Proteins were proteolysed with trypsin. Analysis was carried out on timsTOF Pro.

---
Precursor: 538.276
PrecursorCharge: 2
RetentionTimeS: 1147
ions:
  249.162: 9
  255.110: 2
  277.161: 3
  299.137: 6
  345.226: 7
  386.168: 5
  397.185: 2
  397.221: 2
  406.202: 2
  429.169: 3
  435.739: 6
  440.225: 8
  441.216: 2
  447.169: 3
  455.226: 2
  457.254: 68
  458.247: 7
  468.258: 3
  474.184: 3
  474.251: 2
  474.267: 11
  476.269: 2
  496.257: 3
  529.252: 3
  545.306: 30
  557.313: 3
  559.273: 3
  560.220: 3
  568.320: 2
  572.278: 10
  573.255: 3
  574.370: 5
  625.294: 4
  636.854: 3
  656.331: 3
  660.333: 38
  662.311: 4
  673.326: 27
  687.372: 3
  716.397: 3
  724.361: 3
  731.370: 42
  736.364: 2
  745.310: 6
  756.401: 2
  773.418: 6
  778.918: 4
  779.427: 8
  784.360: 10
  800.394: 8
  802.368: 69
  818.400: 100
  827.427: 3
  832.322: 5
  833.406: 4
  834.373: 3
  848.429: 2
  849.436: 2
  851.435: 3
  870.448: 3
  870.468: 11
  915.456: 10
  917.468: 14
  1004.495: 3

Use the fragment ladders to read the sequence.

The precursor appears at m/z 538.276 with charge 2+; its neutral mass is 1074.537 Da.

y ladder from the C-terminus, baseline water + proton = 19.018:
y(n) 345.226: +326.208 = an unassigned stretch
y(n) 474.267: +129.041 = E
y(n) 545.306: +71.039 = A
y(n) 660.333: +115.027 = D
y(n) 731.370: +71.037 = A
y(n) 818.400: +87.030 = S
y(n) 917.468: +99.068 = V
y(n) 1004.495: +87.027 = S
MH+ minus the last y ion: 71.05 = A

Reading, N- to C-terminus: ASVSADAE<gap 326.208> (unresolved stretches are given as masses).

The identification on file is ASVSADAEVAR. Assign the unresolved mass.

Gap 326.208 -> VAR (326.207)
The peptide's calculated mass is 1074.531 Da.

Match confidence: very high, 99%
Ion assignments:
345.226	y3
474.267	y4
545.306	y5
660.333	y6
731.370	y7
800.394	y8-H2O
818.400	y8
917.468	y9
1004.495	y10